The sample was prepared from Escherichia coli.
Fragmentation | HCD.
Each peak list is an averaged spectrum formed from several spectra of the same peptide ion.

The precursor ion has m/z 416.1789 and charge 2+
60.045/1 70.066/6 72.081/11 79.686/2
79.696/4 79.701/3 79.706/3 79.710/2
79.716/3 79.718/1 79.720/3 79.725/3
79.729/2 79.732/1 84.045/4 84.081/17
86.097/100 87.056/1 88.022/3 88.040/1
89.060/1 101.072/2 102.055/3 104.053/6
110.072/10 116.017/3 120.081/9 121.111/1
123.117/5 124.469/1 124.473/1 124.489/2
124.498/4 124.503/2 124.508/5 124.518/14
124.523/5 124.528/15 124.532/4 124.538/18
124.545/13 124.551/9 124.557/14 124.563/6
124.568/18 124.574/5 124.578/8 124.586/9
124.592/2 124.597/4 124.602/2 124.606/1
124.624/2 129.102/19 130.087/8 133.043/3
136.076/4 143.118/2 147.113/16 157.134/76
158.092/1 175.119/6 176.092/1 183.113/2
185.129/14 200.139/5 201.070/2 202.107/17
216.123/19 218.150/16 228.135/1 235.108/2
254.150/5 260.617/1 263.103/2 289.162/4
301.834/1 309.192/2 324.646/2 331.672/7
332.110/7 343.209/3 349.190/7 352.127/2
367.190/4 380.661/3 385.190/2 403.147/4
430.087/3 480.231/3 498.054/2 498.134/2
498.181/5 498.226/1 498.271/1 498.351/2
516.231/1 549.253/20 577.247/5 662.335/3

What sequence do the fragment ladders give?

Precursor at m/z 416.1789 and 2+, hence neutral mass 830.343 Da.

Starting from water plus a proton (19.018), the y series reads from the C-terminus:
y1 147.113: +128.095 = K
y2 218.150: +71.037 = A
y3 349.190: +131.040 = M
y4 480.231: +131.041 = M
Beyond the last y ion, up to the whole peptide (MH+): 351.12 = a gap (residues unknown)

b-ion ladder, read starting at the N-terminus, from a single proton (1.007):
b2 185.129: +184.122 = a gap that could be A + L/I
b3 352.127: +166.998 = S(+79.97)

Result: [184.122]S[Phospho]MMAK, incomplete where a mass is shown.

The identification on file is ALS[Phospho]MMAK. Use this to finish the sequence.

AL accounts for the 184.122 gap (calc. 184.121).
Its calculated mass is 830.343 Da, and the precursor gives 830.343.

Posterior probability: 99%
Peak identities:
147.113  y1 +K
218.150  y2 +A
349.190  y3 +M
480.231  y4 +M
380.661  y6++ +LS[Phospho]
185.129  b2 +AL
352.127  b3 +S[Phospho]
129.102  y1-H2O
130.087  y1-NH3
200.139  y2-H2O
549.253  y5-H3PO4
662.335  y6-H3PO4
331.672  y6-H3PO4++
254.150  b3-H3PO4
385.190  b4-H3PO4
516.231  b5-H3PO4
157.134  a2
367.190  prec-H3PO4++
430.087  internal S[Phospho]MM
84.081  imm(K-NH3)
86.097  imm(L/I)
104.053  imm(M)